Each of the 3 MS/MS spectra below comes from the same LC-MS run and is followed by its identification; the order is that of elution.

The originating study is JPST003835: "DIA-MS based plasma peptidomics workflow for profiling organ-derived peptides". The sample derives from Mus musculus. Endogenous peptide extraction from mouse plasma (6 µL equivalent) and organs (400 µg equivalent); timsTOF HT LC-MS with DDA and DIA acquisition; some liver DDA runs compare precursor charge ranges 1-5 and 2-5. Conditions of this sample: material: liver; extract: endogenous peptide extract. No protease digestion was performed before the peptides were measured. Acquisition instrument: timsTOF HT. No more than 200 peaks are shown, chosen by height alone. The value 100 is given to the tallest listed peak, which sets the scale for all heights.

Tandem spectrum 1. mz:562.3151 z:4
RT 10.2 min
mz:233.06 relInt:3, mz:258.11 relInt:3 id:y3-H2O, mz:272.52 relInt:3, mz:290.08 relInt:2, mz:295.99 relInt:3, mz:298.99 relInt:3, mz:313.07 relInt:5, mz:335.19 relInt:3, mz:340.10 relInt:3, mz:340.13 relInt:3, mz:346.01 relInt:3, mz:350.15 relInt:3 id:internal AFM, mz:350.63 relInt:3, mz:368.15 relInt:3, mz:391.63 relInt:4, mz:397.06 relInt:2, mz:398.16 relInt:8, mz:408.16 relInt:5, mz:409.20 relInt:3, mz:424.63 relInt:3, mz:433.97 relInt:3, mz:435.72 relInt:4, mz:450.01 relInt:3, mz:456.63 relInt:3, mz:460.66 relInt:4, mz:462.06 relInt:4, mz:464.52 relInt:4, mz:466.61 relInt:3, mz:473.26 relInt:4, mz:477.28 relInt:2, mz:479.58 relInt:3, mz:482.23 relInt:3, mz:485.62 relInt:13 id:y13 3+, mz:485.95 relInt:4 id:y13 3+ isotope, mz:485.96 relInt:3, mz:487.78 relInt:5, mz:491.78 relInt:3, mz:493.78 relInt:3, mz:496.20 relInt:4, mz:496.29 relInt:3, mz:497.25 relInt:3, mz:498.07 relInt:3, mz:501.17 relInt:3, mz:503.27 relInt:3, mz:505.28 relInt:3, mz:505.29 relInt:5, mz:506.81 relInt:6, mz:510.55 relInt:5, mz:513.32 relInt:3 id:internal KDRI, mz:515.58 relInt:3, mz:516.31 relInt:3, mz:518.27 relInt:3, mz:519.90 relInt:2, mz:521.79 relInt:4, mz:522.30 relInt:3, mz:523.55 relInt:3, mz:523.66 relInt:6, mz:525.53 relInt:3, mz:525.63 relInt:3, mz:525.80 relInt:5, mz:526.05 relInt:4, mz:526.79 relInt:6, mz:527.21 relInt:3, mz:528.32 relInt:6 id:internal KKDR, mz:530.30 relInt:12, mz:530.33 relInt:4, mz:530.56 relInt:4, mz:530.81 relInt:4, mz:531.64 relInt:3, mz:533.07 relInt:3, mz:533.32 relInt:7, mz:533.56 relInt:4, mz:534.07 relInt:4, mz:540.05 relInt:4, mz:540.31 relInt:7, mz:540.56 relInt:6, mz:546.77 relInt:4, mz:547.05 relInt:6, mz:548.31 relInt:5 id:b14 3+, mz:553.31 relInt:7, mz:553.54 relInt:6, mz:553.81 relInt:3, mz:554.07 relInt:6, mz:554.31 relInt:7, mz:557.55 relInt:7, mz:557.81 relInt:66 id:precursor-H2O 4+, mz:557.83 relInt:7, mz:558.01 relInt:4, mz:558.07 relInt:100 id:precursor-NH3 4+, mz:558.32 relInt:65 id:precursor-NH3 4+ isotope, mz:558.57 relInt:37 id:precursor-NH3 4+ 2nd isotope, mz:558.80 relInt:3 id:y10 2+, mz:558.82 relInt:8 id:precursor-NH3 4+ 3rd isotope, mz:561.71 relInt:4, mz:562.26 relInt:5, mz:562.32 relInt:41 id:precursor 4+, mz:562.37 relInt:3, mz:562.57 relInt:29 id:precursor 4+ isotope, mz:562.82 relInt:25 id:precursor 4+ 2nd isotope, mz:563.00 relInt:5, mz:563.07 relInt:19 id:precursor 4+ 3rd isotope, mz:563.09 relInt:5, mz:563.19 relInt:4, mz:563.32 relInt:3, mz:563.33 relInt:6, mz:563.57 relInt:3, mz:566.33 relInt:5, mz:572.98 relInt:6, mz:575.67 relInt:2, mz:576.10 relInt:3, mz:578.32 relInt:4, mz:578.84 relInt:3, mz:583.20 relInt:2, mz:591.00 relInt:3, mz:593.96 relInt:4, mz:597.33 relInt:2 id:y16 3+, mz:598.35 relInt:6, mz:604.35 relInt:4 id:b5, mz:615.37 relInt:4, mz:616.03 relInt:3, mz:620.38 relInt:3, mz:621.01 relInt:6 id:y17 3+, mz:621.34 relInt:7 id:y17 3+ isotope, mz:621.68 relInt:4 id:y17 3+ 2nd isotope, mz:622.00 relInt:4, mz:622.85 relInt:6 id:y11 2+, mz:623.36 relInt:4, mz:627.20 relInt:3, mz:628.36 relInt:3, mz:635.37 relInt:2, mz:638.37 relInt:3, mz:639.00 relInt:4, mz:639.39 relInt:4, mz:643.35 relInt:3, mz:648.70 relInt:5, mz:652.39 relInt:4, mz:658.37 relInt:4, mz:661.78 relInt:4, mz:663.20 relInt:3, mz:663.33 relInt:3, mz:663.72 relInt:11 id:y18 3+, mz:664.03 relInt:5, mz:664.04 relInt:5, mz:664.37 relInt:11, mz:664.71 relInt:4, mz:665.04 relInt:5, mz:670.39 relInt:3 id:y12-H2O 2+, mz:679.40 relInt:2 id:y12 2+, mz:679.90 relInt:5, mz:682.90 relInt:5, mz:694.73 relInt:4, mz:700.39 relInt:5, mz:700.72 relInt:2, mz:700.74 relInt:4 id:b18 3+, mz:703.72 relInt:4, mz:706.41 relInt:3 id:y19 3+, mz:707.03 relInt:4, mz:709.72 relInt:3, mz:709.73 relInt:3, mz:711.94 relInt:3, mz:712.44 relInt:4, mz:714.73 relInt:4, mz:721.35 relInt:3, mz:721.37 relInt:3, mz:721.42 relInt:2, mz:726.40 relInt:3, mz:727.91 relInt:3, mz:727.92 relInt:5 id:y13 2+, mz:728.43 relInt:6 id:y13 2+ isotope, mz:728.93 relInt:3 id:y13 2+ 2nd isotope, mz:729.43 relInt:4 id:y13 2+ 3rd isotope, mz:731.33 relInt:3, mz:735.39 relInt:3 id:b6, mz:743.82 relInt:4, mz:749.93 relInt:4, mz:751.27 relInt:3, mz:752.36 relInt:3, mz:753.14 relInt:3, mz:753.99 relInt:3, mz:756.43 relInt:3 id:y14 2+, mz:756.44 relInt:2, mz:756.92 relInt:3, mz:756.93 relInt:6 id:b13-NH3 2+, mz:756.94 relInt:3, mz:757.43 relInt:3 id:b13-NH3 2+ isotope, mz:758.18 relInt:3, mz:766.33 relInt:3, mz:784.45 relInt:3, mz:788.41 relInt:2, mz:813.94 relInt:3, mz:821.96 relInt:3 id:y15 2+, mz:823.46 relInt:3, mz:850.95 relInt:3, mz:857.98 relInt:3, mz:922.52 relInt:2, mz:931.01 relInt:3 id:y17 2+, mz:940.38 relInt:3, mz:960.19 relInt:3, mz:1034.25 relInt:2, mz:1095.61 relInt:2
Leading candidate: EKKAFMGPLKKDRIAKEEGA
ID confidence: 0.90

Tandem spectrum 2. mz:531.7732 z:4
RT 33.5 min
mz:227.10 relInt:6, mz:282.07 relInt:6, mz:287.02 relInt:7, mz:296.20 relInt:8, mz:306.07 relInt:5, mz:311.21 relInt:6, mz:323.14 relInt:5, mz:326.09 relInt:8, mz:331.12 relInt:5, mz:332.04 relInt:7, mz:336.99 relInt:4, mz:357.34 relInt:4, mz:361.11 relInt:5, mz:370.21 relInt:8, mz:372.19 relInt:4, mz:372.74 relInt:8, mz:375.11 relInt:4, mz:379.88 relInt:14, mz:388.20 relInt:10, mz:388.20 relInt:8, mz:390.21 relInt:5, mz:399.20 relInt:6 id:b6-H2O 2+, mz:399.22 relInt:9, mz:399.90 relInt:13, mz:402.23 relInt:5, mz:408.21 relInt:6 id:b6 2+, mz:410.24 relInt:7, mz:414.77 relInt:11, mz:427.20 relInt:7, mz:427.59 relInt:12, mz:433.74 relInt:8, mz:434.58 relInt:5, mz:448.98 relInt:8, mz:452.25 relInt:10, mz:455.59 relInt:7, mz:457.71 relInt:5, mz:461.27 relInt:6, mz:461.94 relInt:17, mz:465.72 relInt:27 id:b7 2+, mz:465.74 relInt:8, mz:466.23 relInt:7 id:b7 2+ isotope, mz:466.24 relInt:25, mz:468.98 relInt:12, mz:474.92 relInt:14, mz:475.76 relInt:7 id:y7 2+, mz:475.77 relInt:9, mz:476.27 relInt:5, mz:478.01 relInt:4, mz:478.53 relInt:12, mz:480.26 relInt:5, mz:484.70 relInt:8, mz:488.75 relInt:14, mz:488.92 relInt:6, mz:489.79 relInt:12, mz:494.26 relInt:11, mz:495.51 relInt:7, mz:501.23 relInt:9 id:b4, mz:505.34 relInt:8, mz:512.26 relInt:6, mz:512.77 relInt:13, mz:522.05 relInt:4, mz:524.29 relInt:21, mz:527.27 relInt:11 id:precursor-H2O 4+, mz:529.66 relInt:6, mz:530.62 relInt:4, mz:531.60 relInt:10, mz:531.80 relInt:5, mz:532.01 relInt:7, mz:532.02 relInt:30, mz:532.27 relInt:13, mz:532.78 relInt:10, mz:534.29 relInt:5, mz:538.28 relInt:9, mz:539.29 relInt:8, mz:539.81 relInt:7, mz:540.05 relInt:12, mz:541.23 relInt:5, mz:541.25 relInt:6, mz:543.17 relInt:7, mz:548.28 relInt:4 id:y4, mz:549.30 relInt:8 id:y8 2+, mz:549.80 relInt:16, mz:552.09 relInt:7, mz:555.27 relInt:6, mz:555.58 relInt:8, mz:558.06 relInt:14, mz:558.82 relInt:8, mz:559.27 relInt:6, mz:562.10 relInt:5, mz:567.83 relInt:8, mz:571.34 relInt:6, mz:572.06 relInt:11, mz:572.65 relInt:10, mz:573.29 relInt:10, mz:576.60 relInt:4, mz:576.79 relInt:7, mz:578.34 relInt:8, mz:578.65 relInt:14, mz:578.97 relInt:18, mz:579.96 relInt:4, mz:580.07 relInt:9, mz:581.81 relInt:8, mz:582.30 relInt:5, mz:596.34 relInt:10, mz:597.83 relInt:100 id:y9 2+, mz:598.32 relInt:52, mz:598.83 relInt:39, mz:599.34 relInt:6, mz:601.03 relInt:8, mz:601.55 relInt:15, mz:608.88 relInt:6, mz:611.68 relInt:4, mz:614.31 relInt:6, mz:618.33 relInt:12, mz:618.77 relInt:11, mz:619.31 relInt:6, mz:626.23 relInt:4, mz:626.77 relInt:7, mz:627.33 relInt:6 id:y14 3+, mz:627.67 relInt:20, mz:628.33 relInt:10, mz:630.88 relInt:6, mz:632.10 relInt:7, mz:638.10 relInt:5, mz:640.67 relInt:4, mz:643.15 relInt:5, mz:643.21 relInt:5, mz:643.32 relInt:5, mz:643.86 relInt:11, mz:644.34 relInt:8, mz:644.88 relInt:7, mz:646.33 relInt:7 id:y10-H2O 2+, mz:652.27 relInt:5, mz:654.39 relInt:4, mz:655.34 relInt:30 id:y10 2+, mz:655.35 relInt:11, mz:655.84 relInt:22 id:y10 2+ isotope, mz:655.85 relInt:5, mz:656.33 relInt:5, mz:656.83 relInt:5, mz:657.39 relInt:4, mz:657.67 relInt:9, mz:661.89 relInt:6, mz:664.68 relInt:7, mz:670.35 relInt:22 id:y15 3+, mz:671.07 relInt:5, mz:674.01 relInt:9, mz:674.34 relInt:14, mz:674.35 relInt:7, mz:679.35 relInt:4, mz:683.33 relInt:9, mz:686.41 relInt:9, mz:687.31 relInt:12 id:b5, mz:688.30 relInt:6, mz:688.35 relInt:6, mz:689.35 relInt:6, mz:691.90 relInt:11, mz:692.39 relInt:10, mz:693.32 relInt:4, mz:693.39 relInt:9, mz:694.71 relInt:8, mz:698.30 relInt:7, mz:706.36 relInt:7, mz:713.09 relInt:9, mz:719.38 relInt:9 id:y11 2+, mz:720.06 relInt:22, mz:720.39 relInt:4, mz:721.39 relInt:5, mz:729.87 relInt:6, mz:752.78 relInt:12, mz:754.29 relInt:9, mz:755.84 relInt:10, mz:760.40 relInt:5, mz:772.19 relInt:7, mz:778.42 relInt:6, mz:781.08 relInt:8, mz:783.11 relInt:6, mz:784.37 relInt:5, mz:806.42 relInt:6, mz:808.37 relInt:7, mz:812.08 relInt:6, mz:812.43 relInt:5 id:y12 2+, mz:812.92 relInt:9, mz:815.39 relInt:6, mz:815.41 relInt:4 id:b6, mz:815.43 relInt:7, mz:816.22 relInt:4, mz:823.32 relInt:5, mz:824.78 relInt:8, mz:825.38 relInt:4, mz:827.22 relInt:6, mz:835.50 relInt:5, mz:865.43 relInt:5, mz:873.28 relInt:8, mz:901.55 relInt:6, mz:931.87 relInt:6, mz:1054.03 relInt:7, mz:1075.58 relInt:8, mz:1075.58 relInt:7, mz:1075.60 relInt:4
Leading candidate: DEKQWKDPFVFRPERF
ID confidence: 0.90

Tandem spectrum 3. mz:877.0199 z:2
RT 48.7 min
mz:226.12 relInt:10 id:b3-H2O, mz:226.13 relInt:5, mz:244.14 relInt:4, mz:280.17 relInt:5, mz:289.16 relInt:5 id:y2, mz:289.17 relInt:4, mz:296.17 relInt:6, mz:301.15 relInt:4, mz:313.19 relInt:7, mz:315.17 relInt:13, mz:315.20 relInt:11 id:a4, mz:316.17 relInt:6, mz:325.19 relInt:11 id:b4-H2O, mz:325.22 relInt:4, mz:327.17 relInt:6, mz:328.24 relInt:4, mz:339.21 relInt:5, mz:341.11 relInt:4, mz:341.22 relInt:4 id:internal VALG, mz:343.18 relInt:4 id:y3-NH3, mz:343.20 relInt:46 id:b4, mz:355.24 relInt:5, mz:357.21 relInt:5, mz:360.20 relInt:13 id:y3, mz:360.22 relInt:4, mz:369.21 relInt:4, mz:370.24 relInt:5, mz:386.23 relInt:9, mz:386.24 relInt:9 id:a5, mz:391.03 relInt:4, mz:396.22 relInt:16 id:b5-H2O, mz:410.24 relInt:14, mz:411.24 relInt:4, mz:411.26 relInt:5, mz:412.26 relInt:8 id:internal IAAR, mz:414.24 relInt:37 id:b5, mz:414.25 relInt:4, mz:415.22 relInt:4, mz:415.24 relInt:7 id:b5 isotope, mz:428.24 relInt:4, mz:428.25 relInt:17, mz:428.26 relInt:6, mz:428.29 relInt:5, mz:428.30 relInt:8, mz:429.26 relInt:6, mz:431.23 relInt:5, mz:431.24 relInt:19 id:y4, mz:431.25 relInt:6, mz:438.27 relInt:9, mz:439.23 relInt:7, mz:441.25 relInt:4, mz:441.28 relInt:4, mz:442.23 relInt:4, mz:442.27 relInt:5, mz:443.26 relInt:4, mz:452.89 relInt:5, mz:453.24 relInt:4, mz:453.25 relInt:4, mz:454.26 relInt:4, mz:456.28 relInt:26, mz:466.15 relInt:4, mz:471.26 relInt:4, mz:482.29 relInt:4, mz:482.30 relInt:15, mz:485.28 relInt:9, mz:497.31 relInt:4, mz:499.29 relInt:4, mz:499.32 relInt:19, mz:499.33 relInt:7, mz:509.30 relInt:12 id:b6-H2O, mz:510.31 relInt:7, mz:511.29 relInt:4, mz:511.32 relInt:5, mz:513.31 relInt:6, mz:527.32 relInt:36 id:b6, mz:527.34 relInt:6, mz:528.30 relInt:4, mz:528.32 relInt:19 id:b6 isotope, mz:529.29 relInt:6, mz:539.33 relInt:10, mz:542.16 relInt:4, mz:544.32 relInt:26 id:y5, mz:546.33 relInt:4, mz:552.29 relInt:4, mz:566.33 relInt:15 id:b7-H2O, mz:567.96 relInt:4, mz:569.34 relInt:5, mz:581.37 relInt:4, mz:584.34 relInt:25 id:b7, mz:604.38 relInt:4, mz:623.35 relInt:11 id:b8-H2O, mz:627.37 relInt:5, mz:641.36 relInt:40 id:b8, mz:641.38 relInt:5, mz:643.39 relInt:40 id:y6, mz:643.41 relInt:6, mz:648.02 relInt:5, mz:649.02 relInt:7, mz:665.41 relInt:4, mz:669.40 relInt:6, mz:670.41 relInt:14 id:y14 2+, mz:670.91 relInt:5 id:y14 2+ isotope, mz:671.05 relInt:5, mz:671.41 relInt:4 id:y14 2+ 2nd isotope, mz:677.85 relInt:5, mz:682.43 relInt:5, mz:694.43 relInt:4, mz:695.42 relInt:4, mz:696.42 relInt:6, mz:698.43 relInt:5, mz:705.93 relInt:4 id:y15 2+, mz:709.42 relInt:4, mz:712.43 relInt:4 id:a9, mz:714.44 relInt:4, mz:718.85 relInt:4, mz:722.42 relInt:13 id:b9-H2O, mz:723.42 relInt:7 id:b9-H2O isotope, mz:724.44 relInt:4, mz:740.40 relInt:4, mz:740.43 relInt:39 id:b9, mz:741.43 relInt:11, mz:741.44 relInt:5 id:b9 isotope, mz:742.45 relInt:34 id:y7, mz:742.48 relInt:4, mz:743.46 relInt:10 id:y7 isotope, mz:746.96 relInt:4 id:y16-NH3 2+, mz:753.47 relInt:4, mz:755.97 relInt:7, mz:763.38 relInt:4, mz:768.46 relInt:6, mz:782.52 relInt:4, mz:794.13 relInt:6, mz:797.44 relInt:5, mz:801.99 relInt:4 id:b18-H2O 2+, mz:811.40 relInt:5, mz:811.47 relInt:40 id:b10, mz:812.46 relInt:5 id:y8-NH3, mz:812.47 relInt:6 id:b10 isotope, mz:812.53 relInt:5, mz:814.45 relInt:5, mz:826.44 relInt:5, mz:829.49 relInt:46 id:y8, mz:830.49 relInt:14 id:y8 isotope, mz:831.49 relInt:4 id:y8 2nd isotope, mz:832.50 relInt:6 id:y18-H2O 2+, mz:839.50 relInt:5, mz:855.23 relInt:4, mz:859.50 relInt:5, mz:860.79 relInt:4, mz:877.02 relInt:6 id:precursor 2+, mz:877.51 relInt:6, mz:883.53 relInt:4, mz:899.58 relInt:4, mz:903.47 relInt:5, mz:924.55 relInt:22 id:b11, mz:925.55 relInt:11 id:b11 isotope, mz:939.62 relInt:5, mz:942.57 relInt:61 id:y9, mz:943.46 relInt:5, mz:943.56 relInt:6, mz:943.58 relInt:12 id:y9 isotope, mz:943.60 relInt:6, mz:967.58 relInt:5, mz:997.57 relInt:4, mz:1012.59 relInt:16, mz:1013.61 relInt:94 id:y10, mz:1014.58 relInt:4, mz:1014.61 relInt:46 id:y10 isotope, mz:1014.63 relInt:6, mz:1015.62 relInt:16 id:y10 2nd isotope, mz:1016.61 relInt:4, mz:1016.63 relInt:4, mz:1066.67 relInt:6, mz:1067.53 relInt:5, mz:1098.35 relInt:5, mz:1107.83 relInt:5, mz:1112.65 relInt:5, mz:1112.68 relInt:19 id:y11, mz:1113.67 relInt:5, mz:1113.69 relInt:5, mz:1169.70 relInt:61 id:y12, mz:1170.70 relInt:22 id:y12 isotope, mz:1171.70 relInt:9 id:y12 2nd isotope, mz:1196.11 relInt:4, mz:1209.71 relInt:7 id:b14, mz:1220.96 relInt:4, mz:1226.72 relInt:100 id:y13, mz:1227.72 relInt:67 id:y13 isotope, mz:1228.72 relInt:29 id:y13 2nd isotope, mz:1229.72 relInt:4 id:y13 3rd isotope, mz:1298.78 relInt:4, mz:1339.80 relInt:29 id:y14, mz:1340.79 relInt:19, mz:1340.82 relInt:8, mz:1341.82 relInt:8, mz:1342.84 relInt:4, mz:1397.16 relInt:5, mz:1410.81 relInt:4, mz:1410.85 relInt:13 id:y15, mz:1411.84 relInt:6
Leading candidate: ATAVALGGVALSVVIAARN
ID confidence: 0.99